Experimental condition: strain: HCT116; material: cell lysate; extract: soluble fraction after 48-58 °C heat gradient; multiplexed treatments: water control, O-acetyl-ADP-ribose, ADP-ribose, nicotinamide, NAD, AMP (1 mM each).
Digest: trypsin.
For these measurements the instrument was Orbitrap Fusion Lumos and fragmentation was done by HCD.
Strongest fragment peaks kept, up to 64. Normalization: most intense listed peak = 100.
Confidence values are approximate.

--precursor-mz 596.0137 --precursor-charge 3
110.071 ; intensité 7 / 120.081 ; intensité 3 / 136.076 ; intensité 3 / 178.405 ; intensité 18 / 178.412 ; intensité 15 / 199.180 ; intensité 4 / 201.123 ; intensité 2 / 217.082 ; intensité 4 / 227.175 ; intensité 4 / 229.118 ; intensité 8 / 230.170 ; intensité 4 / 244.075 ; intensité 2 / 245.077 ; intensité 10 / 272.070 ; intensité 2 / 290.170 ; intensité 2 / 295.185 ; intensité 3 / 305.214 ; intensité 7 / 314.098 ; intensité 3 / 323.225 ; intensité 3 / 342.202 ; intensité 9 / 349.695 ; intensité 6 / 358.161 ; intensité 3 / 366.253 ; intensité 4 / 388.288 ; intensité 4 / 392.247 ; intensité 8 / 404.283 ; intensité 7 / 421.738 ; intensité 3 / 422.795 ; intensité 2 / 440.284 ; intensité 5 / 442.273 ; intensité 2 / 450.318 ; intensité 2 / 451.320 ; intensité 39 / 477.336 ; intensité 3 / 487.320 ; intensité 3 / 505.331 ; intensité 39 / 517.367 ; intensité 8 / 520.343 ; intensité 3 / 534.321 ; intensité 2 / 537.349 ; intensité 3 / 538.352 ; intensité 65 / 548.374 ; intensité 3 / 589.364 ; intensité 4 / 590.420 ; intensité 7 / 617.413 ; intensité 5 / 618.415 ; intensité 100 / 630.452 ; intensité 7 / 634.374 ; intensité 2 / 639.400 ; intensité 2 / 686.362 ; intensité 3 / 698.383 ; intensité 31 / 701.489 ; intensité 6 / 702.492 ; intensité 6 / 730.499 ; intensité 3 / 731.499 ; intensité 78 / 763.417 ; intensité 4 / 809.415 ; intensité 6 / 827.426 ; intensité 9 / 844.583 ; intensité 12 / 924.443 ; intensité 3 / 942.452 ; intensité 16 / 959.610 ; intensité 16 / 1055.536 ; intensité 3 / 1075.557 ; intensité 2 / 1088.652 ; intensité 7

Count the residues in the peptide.
The peptide has 10 residues.

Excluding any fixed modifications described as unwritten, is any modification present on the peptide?
Yes, record a TMTpro tag on the N-terminus, carbamidomethylation on C8 and a TMTpro tag on K10.

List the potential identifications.
[+304.2071]-SLILLDEC[+57.0215]SK[+304.2071] (0.99)

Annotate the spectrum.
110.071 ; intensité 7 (?) / 120.081 ; intensité 3 (?) / 136.076 ; intensité 3 (?) / 178.405 ; intensité 18 (?) / 178.412 ; intensité 15 (?) / 199.180 ; intensité 4 (internal LI-CO) / 201.123 ; intensité 2 (internal LD-CO) / 217.082 ; intensité 4 (internal DE-CO) / 227.175 ; intensité 4 (internal LI) / 229.118 ; intensité 8 (internal LD) / 230.170 ; intensité 4 (?) / 244.075 ; intensité 2 (?) / 245.077 ; intensité 10 (internal DE) / 272.070 ; intensité 2 (?) / 290.170 ; intensité 2 (?) / 295.185 ; intensité 3 (?) / 305.214 ; intensité 7 (whole tag) / 314.098 ; intensité 3 (?) / 323.225 ; intensité 3 (?) / 342.202 ; intensité 9 (internal LLD) / 349.695 ; intensité 6 (y3^2+) / 358.161 ; intensité 3 (internal LDE) / 366.253 ; intensité 4 (?) / 388.288 ; intensité 4 (?) / 392.247 ; intensité 8 (b1) / 404.283 ; intensité 7 (?) / 421.738 ; intensité 3 (?) / 422.795 ; intensité 2 (?) / 440.284 ; intensité 5 (?) / 442.273 ; intensité 2 (?) / 450.318 ; intensité 2 (?) / 451.320 ; intensité 39 (y1) / 477.336 ; intensité 3 (a2) / 487.320 ; intensité 3 (b2-H2O) / 505.331 ; intensité 39 (b2) / 517.367 ; intensité 8 (?) / 520.343 ; intensité 3 (y2-H2O) / 534.321 ; intensité 2 (?) / 537.349 ; intensité 3 (?) / 538.352 ; intensité 65 (y2) / 548.374 ; intensité 3 (?) / 589.364 ; intensité 4 (?) / 590.420 ; intensité 7 (a3) / 617.413 ; intensité 5 (?) / 618.415 ; intensité 100 (b3) / 630.452 ; intensité 7 (?) / 634.374 ; intensité 2 (?) / 639.400 ; intensité 2 (?) / 686.362 ; intensité 3 (?) / 698.383 ; intensité 31 (y3) / 701.489 ; intensité 6 (?) / 702.492 ; intensité 6 (?) / 730.499 ; intensité 3 (?) / 731.499 ; intensité 78 (b4) / 763.417 ; intensité 4 (?) / 809.415 ; intensité 6 (y4-H2O) / 827.426 ; intensité 9 (y4) / 844.583 ; intensité 12 (b5) / 924.443 ; intensité 3 (y5-H2O) / 942.452 ; intensité 16 (y5) / 959.610 ; intensité 16 (b6) / 1055.536 ; intensité 3 (y6) / 1075.557 ; intensité 2 (?) / 1088.652 ; intensité 7 (b7)

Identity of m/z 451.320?
At m/z 451.320: y1, corresponding to the last residue (K), charge 1+.

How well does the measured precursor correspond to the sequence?
Calc. m/z 596.0140, error -0.6 ppm.

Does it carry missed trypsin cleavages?
No, none.